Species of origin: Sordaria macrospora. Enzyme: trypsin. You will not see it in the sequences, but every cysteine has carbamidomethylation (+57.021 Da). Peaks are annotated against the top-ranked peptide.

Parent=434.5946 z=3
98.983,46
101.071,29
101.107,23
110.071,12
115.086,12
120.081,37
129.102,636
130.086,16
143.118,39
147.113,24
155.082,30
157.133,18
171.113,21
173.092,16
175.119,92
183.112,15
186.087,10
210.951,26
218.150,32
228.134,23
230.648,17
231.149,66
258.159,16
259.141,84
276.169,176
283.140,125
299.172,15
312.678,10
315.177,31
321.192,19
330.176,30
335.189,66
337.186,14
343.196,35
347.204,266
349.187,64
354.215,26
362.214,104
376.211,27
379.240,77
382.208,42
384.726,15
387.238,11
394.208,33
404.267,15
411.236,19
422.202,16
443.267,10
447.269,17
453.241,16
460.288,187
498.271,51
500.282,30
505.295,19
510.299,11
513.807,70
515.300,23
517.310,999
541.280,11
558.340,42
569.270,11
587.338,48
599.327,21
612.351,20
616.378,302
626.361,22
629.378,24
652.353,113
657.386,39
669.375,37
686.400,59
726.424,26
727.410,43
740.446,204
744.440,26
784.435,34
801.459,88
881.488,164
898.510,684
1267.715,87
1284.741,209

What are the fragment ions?
101.071: immonium Q, 101.107: a1, 120.081: immonium F, 143.118: internal-GL-CO, 155.082: internal-PG, 171.113: internal-GL, 173.092: internal-AT, 175.119: y1, 186.087: internal-GQ, 228.134: internal-QV, 230.648: y4^2, 258.159: b2-H2O, 259.141: b2-NH3, 276.169: b2, 283.140: internal-PGQ, 330.176: y3-NH3, 335.189: b6-NH3^2, 343.196: internal-GLAT, 347.204: y3, 382.208: internal-PGQV, 384.726: b7-NH3^2, 387.238: b3-NH3, 404.267: b3, 411.236: internal-KPGQ, 460.288: y4, 500.282: y5-NH3, 505.295: b10-NH3^2, 513.807: b10^2, 517.310: y5, 558.340: b5, 587.338: y11^2, 616.378: y6, 669.375: b6-NH3, 686.400: b6, 726.424: y7-H2O, 727.410: y7-NH3, 744.440: y7, 784.435: y8-NH3, 801.459: y8, 881.488: y9-NH3, 898.510: y9

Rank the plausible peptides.
KFKPGQVGLATR [99%]